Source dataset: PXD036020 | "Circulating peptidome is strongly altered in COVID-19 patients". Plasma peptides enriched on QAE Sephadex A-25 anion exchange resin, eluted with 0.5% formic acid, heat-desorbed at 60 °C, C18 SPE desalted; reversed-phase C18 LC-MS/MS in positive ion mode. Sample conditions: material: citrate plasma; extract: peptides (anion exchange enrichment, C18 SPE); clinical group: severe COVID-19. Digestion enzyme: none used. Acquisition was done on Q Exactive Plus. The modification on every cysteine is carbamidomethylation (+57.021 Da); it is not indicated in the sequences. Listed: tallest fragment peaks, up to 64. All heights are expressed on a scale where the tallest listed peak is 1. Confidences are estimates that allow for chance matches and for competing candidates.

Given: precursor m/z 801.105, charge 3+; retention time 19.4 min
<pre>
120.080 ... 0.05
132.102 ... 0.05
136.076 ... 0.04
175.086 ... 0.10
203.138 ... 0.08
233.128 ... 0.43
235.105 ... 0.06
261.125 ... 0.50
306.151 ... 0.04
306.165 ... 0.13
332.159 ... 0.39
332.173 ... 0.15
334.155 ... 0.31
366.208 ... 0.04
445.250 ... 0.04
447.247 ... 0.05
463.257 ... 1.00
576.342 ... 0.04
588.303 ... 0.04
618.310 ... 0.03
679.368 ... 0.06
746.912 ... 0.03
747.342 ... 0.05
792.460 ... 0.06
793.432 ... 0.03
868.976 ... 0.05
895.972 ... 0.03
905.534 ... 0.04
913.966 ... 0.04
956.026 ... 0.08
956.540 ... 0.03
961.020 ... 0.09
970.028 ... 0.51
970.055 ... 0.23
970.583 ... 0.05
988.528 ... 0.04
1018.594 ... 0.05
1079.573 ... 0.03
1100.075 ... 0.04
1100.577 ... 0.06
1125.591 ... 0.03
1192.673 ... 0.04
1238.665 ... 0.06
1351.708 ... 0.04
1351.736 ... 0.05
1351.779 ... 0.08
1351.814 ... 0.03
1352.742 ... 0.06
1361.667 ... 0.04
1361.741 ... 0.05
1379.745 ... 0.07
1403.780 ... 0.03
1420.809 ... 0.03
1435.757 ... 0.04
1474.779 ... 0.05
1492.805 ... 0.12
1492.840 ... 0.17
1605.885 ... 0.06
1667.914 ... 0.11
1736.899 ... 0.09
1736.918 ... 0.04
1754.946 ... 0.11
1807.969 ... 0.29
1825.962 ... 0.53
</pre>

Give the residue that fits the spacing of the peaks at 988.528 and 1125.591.
The residue matching the gap of 137.063 is histidine (H), residue mass 137.059.

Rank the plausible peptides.
FWLGNEKIHLISTQSAIPYAL
Posterior probability: 99%

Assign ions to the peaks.
immonium F (120.080) | y1 (132.102) | immonium Y (136.076) | y2 (203.138) | int(PY-CO) (233.128) | int(YA) (235.105) | int(PY) (261.125) | a2 (306.165) | int(PYA) (332.159) | b2 (334.155) | y3 (366.208) | y4-H2O (445.250) | b3 (447.247) | y4 (463.257) | y5 (576.342) | b5 (618.310) | b6 (747.342) | b15-H2O²⁺ (868.976) | b17-H2O²⁺ (961.020) | b17²⁺ (970.028) | b8 (988.528) | b19²⁺ (1100.075) | b19²⁺ iso1 (1100.577) | b9 (1125.591) | b10 (1238.665) | b11 (1351.736) | b11 iso1 (1352.742) | b12-H2O (1420.809) | b14 (1667.914) | b15-H2O (1736.918) | b15 (1754.946) | b16-H2O (1807.969) | b16 (1825.962)

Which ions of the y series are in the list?
y1, y2, y3, y4 and y5.